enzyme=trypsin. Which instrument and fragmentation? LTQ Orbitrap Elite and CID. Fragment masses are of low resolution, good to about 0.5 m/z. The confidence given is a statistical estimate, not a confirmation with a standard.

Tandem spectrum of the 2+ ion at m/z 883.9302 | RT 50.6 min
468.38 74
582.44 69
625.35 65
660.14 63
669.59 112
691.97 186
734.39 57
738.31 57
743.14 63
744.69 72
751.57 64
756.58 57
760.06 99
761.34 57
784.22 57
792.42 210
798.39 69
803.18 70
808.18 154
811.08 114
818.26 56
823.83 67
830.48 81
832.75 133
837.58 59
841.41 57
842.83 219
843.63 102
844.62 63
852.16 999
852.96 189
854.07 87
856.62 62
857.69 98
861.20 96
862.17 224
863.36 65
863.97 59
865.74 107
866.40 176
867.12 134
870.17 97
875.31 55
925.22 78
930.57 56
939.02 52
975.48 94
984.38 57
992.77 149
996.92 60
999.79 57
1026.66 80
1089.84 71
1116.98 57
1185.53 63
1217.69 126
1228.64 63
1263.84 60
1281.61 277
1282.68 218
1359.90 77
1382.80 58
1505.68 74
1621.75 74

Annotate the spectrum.
669.59 [y5], 798.39 [y6], 1281.61 [y10], 1382.80 [y11], 691.97 [y11^2], 756.58 [y12^2], 841.41 [b8], 1505.68 [b13], 811.08 [b14^2], 468.38 [b5-18], 1228.64 [b11-17], 1217.69 [a11], 1282.68 [y10+i]

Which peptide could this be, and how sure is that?
ALAETPEEKEFLM(ox)DK, 99%

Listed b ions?
b8, b13 and b14.

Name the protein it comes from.
Sodium/glutamate symporter (SAMEA3375112_00015, A0A9X8RFB1), residues 353 to 367 (not unique: other genes encoding it, 4).

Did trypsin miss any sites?
The sequence shows 1: after K9.